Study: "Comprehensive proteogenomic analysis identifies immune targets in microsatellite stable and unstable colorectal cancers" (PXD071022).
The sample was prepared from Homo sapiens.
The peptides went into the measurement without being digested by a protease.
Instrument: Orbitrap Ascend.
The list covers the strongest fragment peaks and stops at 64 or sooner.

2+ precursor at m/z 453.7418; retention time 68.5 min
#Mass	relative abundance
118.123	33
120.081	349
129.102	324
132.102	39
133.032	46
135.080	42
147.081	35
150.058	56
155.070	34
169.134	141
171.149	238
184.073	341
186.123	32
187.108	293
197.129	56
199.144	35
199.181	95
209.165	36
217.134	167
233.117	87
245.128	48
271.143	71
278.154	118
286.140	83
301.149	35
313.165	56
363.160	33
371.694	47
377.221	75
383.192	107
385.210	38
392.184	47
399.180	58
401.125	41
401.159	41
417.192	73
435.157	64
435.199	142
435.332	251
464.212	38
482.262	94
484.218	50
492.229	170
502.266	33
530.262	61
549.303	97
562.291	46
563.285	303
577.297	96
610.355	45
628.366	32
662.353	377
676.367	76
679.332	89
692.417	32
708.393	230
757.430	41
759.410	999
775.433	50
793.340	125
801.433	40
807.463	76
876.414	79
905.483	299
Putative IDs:
- FPVGEVKM | confident, 99%
Formula: C42H67N9O11S
Calculated mass: 905.4681 Da
Share of listed intensity explained: 41%
Backbone bonds with an ion: 6 of 7
Fragment annotation: 759.410 (y7); 662.353 (y6); 120.081 (imm F); 563.285 (y5); 217.134 (a2); 278.154 (y2); 383.192 (internal PVGE); 482.262 (internal PVGEV); 286.140 (internal VGE); 377.221 (y3); 530.262 (b5); 150.058 (y1); 245.128 (b2); 371.694 (y7-NH3(2+)); 610.355 (internal PVGEVK); 757.430 (b7); 385.210 (internal VGEV); 502.266 (a5)